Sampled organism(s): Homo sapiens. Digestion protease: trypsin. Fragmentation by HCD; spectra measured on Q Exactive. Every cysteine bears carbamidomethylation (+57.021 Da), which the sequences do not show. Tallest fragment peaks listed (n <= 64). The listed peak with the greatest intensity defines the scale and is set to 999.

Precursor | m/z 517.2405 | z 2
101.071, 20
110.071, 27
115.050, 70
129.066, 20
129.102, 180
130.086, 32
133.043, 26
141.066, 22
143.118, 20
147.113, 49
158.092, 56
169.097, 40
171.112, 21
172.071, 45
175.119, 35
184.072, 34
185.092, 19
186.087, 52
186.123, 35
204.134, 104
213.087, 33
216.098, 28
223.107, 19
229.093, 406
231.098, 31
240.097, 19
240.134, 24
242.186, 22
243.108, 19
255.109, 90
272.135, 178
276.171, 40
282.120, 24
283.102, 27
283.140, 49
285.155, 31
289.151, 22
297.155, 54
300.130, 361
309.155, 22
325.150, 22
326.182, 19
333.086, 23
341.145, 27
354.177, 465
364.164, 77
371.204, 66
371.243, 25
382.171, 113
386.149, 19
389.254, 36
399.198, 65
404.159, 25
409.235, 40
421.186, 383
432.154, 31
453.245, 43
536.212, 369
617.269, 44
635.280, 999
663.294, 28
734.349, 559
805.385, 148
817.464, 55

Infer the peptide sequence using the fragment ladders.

For precursor m/z 517.2405 and charge 2+: neutral mass 1032.466 Da.

We read the y series from the C-terminus, starting from water plus a proton (19.018):
y1 147.113: +128.095 = K
y2 204.134: +57.021 = G
y3 364.164: +160.030 = C(+57.02)
y4 421.186: +57.022 = G
y5 536.212: +115.026 = D
y6 635.280: +99.068 = V
y7 734.349: +99.069 = V
y8 805.385: +71.036 = A
Taking the last y ion from MH+ leaves 228.09 = perhaps M + P, or N + N (order unknown)

b series, N-terminal residue first, counted from a proton (1.007):
b? 115.050: +114.043 = a gap consistent with N, or G + G
b? 229.093: +114.043 = N
b? 300.130: +71.037 = A
b? 399.198: +99.068 = V

What the steps support is [114.043]NAVVDGCGK; they leave the rest open.

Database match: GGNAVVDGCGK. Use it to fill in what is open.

GG weighs 114.043, for the gap of 114.043.
The peptide's calculated mass is 1032.466 Da.

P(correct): 99%
Peaks accounted for: b2 at 115.05 | y1-H2O at 129.10 | y1-NH3 at 130.09 | imm. C(cam) at 133.04 | internal AV-CO at 143.12 | y1 at 147.11 | internal NA-CO at 158.09 | internal AV at 171.11 | internal GN at 172.07 | internal NA at 186.09 | y2-H2O at 186.12 | y2 at 204.13 | b3 at 229.09 | internal GNA at 243.11 | a4 at 272.14 | b4-H2O at 282.12 | b4-NH3 at 283.10 | internal NAV at 285.16 | b4 at 300.13 | internal DGC at 333.09 | y3 at 364.16 | a5 at 371.20 | b5-NH3 at 382.17 | b5 at 399.20 | y4-NH3 at 404.16 | y4 at 421.19 | internal VDGC at 432.15 | y5 at 536.21 | y6-H2O at 617.27 | y6 at 635.28 | y7 at 734.35 | y8 at 805.39